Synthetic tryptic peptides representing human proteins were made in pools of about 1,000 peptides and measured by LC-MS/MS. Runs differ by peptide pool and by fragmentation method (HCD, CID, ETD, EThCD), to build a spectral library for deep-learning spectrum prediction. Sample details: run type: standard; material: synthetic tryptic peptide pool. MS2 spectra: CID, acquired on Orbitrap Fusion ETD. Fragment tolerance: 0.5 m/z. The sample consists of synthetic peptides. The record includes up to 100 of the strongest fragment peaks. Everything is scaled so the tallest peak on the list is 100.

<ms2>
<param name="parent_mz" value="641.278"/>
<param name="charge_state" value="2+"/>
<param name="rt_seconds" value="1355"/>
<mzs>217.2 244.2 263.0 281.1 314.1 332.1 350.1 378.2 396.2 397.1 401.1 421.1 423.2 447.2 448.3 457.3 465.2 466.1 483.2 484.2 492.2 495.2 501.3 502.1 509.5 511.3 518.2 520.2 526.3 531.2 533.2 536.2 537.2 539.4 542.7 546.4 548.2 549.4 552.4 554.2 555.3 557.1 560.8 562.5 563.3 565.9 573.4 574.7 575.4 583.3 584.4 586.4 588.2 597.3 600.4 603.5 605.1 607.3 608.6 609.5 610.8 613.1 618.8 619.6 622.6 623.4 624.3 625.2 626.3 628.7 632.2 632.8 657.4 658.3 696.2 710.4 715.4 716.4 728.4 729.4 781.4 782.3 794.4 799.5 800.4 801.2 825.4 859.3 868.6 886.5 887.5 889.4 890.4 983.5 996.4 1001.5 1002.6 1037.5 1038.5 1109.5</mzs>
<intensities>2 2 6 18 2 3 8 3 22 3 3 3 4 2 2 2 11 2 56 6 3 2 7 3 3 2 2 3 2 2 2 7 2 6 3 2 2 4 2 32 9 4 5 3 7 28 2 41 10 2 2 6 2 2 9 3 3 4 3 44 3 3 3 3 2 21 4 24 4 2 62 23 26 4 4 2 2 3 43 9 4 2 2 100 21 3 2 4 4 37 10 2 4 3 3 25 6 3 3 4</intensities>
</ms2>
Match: TALHYAAASDM[Oxidation]D
Certainty: 99%
Could also be: none
Modified residues: oxidation on M11 | Formula: C53H80N14O21S | Theoretical neutral mass: 1280.5343 Da | Cleavages seen: 10 of 11 | Observed mass: 1280.541 Da | Stretches of unproven order: T1-A2
Explained peaks: 281.1 = y2+, 396.2 = y3+, 483.2 = y4+, 554.2 = y5+, 625.2 = y6+, 696.2 = y7+, 859.3 = y8+, 996.4 = y9+, 1109.5 = y10+, 423.2 = b4+, 586.4 = b5+, 657.4 = b6+, 728.4 = b7+, 799.5 = b8+, 886.5 = b9+, 1001.5 = b10+, 574.7 = b11++, 263.0 = y2-H2O+, 378.2 = y3-H2O+, 465.2 = y4-H2O+, 536.2 = y5-H2O+, 607.3 = y6-H2O+, 710.4 = b7-H2O+, 781.4 = b8-H2O+, 983.5 = b10-H2O+, 565.9 = b11-H2O++, 632.2 = precursor-H2O++, 397.1 = y3+ iso1, 466.1 = y4-H2O+ iso1, 484.2 = y4+ iso1, 537.2 = y5-H2O+ iso1, 626.3 = y6+ iso1, 658.3 = b6+ iso1, 729.4 = b7+ iso1, 782.3 = b8-H2O+ iso1, 800.4 = b8+ iso1, 887.5 = b9+ iso1, 1002.6 = b10+ iso1